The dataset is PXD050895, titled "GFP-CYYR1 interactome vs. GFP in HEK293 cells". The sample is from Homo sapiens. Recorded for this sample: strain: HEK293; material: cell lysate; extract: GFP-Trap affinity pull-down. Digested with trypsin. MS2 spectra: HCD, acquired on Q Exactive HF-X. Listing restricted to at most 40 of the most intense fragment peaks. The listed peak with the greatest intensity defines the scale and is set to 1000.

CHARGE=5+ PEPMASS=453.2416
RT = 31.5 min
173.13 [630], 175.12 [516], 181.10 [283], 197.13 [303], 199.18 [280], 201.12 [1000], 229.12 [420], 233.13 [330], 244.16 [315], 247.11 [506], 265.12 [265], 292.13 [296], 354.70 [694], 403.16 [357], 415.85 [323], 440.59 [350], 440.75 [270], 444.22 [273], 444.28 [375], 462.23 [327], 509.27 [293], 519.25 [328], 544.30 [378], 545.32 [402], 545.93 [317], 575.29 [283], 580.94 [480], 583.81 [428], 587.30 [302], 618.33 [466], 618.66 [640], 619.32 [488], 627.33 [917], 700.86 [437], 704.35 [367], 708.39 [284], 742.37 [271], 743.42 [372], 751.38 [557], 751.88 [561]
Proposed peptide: VEYQIKTFSGQTHGFVHRK
Reliability: good, 90%
Mods: none
Chemical formula: C103H156N30O28
Calculated mass: 2261.1705 Da
Explained intensity: 35%
Cleavages seen: 8 of 18
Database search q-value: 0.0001
Protein: Carboxymethylenebutenolidase homolog (CMBL, Q96DG6)
Protein's organism: Homo sapiens
Neutral mass: 2261.172 Da
Residues whose order the peaks leave open: V1-E2, Y3-K6, G10-T12, G14-F15, V16-K19
Interpreted peaks:
201.12  a2
229.12  b2
292.13  internal FSG
440.75  y7^2+
575.29  b15^3+
583.81  y10^2+
627.33  y11^2+
700.86  y12^2+
742.37  y13-H2O^2+
743.42  y6
751.38  y13^2+
751.88  y13^2+ isotope